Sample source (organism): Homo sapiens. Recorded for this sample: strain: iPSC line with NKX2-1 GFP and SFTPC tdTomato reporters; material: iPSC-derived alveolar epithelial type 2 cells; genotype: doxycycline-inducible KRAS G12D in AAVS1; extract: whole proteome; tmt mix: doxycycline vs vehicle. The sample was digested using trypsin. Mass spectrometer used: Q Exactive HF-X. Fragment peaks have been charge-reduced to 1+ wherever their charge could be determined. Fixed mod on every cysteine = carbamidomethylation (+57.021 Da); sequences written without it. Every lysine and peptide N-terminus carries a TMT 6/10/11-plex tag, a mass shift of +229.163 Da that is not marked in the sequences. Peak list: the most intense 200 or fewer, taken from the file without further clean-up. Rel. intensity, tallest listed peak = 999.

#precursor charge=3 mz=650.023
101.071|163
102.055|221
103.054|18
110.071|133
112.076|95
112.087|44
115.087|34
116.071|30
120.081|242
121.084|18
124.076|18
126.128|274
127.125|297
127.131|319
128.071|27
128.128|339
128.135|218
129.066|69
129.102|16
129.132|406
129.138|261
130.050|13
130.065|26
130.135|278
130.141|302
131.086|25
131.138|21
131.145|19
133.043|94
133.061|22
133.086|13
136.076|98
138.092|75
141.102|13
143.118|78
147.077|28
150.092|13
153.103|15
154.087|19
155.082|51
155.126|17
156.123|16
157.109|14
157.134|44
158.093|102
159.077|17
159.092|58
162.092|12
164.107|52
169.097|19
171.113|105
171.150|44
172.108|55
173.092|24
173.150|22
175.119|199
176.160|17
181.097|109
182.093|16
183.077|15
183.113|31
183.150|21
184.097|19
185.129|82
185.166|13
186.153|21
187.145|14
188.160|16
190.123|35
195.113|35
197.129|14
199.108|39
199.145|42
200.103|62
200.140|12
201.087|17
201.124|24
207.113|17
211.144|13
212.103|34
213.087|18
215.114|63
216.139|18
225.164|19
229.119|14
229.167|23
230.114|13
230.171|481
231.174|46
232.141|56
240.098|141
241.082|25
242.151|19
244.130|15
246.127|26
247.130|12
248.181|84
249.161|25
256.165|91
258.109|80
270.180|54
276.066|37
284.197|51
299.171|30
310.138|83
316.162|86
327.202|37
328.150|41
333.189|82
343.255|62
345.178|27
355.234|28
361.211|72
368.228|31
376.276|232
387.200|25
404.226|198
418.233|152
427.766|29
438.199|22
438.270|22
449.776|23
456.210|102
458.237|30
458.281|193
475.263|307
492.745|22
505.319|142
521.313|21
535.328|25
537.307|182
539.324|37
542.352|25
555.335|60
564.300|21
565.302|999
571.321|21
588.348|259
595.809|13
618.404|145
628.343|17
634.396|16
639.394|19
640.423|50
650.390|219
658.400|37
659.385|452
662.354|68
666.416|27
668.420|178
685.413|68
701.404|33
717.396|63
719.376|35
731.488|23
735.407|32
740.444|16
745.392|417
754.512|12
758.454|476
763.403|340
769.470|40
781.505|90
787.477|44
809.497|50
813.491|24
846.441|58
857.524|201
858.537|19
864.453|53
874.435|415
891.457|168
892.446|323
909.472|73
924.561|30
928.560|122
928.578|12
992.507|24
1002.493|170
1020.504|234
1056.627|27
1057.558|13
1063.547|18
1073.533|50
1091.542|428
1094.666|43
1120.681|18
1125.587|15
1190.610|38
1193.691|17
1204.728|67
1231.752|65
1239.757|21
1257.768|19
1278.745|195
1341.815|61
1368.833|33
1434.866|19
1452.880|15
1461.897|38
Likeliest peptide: MGFPTEQAVVALAATGR (0.99)
Mods: only the fixed ones; Formula: C83[13C]4H143N22[15N]O25S; Theoretical neutral mass: 1947.0451 Da; Share of listed intensity explained: 71%; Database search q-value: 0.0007; Source protein: Rhomboid domain-containing protein 3 (RHBDD3, Q9Y3P4); Organism: Homo sapiens; Measured neutral mass: 1947.047 Da; Residues whose order the peaks leave open: none
Peak assignments:
m/z 565.302: b3
m/z 230.171: intact tag
m/z 758.454: y8
m/z 659.385: y7
m/z 1091.542: b8
m/z 745.392: b5-H2O
m/z 874.435: b6-H2O
m/z 129.132: reporter
m/z 763.403: b5
m/z 128.128: reporter
m/z 892.446: b6
m/z 127.131: reporter
m/z 475.263: y5
m/z 130.141: reporter
m/z 127.125: reporter
m/z 130.135: reporter
m/z 126.128: reporter
m/z 129.138: reporter
m/z 588.348: y6
m/z 120.081: imm(F)
m/z 1020.504: b7
m/z 102.055: imm(E)
m/z 128.135: reporter
m/z 857.524: y9
m/z 175.119: y1
m/z 404.226: y4
m/z 537.307: a3
m/z 1002.493: b7-H2O
m/z 101.071: imm(Q)
m/z 418.233: b2
m/z 240.098: internal-EQ-H2O
m/z 928.560: y10
m/z 181.097: internal-PT-H2O
m/z 171.113: internal-AV
m/z 158.093: y1-NH3
m/z 456.210: internal-PTEQ
m/z 256.165: internal-ALA
m/z 316.162: y3-NH3
m/z 310.138: internal-PTE-H2O
m/z 333.189: y3
m/z 185.129: internal-AL
m/z 258.109: internal-EQ
m/z 143.118: internal-AV-CO
m/z 361.211: b1
m/z 662.354: b4
m/z 215.114: y2-NH3
m/z 200.103: internal-QA
m/z 232.141: y2
m/z 172.108: internal-QA-CO
m/z 270.180: internal-AVV
m/z 864.453: a6
m/z 155.082: internal-AT-H2O
m/z 284.197: internal-VAL
m/z 1073.533: b8-H2O
m/z 231.174: intact tag+i
m/z 157.134: internal-AL-CO
m/z 171.150: internal-VV-CO
m/z 112.087: imm(R-NH3)
m/z 199.145: internal-VV
m/z 328.150: internal-PTE
m/z 199.108: internal-PT
m/z 1190.610: b9
m/z 327.202: internal-ALAA
m/z 212.103: internal-ATG-H2O
m/z 735.407: a5
m/z 458.237: y5-NH3
m/z 299.171: internal-QAV
m/z 355.234: internal-VALA
m/z 1056.627: y11
m/z 387.200: y4-NH3
m/z 992.507: a7
m/z 173.092: internal-AT
m/z 131.138: reporter
m/z 571.321: y6-NH3
m/z 131.145: reporter
m/z 121.084: imm(F)+i
m/z 1063.547: a8
m/z 159.077: internal-TG
m/z 740.444: y8-H2O
m/z 244.130: internal-AAT
m/z 157.109: y1-H2O
m/z 230.114: internal-ATG